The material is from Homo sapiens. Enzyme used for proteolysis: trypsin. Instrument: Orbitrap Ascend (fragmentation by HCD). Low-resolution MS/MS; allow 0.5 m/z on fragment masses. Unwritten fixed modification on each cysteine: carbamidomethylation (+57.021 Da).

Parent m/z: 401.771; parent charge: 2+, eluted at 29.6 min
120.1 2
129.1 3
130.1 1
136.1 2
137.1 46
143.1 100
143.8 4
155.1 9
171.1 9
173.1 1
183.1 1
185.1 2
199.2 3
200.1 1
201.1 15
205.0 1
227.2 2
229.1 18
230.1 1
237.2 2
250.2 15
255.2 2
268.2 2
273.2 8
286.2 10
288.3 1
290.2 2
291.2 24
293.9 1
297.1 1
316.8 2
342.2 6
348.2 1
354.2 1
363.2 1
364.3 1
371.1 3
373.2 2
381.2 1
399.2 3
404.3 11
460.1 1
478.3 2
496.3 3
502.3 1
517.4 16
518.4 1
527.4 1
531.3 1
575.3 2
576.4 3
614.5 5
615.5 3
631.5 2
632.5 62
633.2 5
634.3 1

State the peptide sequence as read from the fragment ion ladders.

Precursor m/z = 401.771, charge = 2+, neutral mass = 801.527 Da.

Reading the y ions from the C-terminus, with water plus a proton (19.018) as the start:
y 155.1: +136.1 = an unread stretch
y 291.2: +136.1 = an unread stretch
y 404.3: +113.1 = L/I
y 517.4: +113.1 = L/I
y 632.5: +115.1 = D
Final y -> MH+: 170.0 = a gap that could be A + V, or G + L/I

b series, read from the N-terminus, starting from a proton (1.007):
b2 171.1: +170.1 = a gap that could be A + V, or G + L/I
b3 286.2: +115.1 = D
b4 399.2: +113.0 = L/I
MH+ less water exceeds the last b ion by 385.3, corresponding to an unread stretch

So far the sequence reads [170.1 Da]DLL[136.1 Da][136.1 Da], with masses in place of the unread parts. Any L could be I.

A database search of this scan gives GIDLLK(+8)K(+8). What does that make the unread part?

GI accounts for the 170.1 gap (calc. 170.106).
K(+8) accounts for the 136.1 gap (calc. 136.109).
K(+8) accounts for the 136.1 gap (calc. 136.109).
Peptide mass: 801.529 Da (calculated).

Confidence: 99%
Assigned peaks: 155.1 [y1 +K(+8)], 291.2 [y2 +K(+8)], 404.3 [y3 +L], 517.4 [y4 +L], 632.5 [y5 +D], 316.8 [y5++], 171.1 [b2 +GI], 286.2 [b3 +D], 399.2 [b4 +L], 137.1 [y1-H2O], 273.2 [y2-H2O], 614.5 [y5-H2O], 268.2 [b3-H2O], 143.1 [a2], 518.4 [y4 M+1]